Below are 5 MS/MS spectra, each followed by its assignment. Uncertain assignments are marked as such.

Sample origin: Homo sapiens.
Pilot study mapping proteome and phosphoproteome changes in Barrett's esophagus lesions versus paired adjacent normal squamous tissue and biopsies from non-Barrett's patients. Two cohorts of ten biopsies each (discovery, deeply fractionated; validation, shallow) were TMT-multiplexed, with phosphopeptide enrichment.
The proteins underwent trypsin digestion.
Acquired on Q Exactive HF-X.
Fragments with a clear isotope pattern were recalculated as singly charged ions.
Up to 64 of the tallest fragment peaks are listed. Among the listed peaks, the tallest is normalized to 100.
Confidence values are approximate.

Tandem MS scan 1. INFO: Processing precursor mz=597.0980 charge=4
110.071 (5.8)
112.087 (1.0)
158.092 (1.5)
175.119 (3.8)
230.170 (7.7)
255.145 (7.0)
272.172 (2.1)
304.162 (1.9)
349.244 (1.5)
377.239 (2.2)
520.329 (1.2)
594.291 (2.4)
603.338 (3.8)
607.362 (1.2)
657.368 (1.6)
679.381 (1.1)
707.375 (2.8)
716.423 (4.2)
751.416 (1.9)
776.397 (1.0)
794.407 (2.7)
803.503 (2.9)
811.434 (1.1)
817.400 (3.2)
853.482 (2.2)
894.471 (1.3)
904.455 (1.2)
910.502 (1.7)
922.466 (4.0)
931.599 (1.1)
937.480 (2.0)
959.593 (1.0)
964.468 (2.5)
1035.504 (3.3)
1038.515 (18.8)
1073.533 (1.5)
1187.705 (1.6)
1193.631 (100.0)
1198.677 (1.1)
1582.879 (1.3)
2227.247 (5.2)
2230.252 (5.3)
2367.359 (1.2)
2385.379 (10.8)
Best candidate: (tmt)-TK(tmt)DGVVEITGK(tmt)HEER
Reliability: 90%
Alternatives: nothing close
Precursor mass error: -0.1 ppm; Bonds covered: 5 of 14; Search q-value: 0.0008
Ion assignments:
175.119,y(1)
304.162,y(2)
1198.677,y(8)
1582.879,y(12)
803.503,b(3)
959.593,b(5)
1187.705,b(7)
158.092,y(1)-NH3
910.502,y(5)-NH3
931.599,a(5)
2385.379,precursor
110.071,H immonium
112.087,R-NH3 immonium
230.170,cleaved tag

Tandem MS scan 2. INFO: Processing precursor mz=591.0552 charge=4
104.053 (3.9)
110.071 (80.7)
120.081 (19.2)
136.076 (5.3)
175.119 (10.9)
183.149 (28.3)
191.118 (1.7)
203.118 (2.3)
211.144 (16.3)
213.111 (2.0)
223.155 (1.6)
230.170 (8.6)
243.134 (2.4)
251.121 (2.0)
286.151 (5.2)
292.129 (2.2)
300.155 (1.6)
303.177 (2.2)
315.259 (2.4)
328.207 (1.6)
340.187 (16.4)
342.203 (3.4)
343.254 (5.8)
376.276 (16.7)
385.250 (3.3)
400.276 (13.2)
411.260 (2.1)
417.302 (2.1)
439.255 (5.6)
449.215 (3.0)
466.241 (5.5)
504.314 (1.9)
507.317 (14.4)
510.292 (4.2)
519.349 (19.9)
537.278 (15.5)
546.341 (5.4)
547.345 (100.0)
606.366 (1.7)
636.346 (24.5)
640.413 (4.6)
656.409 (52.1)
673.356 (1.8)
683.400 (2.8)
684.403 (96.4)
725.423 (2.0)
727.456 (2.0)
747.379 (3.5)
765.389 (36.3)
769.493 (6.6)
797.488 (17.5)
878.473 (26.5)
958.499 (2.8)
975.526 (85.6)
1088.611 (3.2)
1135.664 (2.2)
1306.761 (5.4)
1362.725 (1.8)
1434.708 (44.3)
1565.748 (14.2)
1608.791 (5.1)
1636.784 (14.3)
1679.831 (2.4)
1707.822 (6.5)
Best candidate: (tmt)-LAEQAERYEDMAAFMK(tmt)
Reliability: 90%
Alternatives: nothing close
Precursor mass error: +0.3 ppm; Bonds covered: 7 of 15; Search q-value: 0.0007
Ion assignments:
376.276,y(1)
507.317,y(2)
725.423,y(4)
343.254,b(1)
1434.708,b(10)
1565.748,b(11)
1636.784,b(12)
1707.822,b(13)
315.259,a(1)
1608.791,a(12)
1679.831,a(13)
104.053,M immonium
120.081,F immonium
136.076,Y immonium
230.170,cleaved tag

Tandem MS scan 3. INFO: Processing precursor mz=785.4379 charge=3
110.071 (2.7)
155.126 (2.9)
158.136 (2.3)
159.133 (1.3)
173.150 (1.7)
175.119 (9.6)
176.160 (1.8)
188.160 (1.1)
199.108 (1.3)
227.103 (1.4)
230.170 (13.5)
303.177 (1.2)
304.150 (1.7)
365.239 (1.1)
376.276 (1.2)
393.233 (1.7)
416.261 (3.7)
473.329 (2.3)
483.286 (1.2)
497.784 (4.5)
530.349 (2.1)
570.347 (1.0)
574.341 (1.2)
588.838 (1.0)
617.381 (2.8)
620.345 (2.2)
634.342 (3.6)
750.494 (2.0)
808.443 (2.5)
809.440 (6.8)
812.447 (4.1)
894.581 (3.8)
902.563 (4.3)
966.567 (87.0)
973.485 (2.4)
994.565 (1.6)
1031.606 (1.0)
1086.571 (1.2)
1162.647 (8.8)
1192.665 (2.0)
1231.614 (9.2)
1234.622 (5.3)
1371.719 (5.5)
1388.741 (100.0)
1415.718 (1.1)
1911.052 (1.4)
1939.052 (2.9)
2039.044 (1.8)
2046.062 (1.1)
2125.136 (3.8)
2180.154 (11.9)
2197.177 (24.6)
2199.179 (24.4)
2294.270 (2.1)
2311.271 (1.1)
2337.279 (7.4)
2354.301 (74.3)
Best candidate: (tmt)-YK(tmt)TDPEMEK(tmt)ELQR
Reliability: 99%
Alternatives: nothing close
Precursor mass error: -0.1 ppm; Bonds covered: 9 of 12; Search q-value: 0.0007
Ion assignments:
175.119,y(1)
303.177,y(2)
416.261,y(3)
902.563,y(5)
1031.606,y(6)
1162.647,y(7)
1388.741,y(9)
393.233,b(1)
750.494,b(2)
966.567,b(4)
1192.665,b(6)
1939.052,b(10)
1371.719,y(9)-NH3
365.239,a(1)
1911.052,a(10)
2354.301,precursor
199.108,int. PE-CO
227.103,int. PE
574.341,int. K(tmt)TD
973.485,int. PEMEK(tmt)E
230.170,cleaved tag

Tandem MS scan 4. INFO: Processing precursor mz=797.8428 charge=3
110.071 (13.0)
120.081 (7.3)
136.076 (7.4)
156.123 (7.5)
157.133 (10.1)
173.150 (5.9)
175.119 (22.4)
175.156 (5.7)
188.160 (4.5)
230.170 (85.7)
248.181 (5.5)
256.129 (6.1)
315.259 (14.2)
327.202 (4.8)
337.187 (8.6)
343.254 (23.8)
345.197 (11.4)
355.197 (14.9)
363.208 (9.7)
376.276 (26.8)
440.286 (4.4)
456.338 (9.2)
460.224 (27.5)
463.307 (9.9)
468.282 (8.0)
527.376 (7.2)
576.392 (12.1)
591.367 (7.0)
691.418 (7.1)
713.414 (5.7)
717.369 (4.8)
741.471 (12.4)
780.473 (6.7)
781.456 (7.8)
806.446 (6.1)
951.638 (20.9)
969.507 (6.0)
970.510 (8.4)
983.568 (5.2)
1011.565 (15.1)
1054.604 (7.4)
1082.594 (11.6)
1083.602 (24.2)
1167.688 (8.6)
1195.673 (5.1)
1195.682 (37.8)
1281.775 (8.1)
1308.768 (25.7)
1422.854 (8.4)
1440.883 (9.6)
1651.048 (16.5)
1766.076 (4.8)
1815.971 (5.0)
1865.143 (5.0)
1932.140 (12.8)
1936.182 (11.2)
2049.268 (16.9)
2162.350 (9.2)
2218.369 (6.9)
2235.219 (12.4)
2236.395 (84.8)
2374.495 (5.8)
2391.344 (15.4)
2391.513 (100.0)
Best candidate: (tmt)-IIAVDINK(tmt)DK(tmt)FAK(tmt)
Reliability: 99%
Alternatives: nothing close
Precursor mass error: -0.3 ppm; Bonds covered: 7 of 12; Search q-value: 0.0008
Ion assignments:
376.276,y(1)
951.638,y(4)
1651.048,y(8)
1766.076,y(9)
1865.143,y(10)
1936.182,y(11)
2049.268,y(12)
343.254,b(1)
456.338,b(2)
527.376,b(3)
741.471,b(5)
1440.883,b(9)
315.259,a(1)
2391.513,precursor
120.081,F immonium
230.170,cleaved tag

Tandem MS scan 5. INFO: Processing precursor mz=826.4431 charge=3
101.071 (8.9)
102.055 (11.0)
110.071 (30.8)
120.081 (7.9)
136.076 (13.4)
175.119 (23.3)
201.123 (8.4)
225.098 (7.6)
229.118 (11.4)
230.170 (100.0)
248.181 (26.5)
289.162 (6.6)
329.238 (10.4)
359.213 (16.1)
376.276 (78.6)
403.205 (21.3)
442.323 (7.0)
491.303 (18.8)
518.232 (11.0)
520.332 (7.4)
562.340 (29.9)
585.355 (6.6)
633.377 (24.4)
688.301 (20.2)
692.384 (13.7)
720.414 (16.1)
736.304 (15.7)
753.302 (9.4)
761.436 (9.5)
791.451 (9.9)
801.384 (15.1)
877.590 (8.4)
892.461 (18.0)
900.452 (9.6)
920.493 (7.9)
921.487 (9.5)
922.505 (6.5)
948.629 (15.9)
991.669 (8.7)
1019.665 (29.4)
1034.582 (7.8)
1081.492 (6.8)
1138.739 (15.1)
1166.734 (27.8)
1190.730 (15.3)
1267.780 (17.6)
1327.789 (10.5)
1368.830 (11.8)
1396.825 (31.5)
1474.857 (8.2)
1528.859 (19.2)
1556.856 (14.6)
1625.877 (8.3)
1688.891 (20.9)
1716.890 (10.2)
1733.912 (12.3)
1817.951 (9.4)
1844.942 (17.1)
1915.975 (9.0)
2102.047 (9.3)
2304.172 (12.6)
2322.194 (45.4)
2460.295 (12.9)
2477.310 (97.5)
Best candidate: (tmt)-EQM(ox)FAAQEMFK(tmt)TANK(tmt)
Reliability: 55%
Alternatives: nothing close
Ion assignments:
376.276,y(1)
1019.665,y(5)
1166.734,y(6)
1625.877,y(10)
922.505,y(12)(2+)
359.213,b(1)
2102.047,b(14)
2477.310,precursor
101.071,Q immonium
102.055,E immonium
120.081,F immonium
230.170,cleaved tag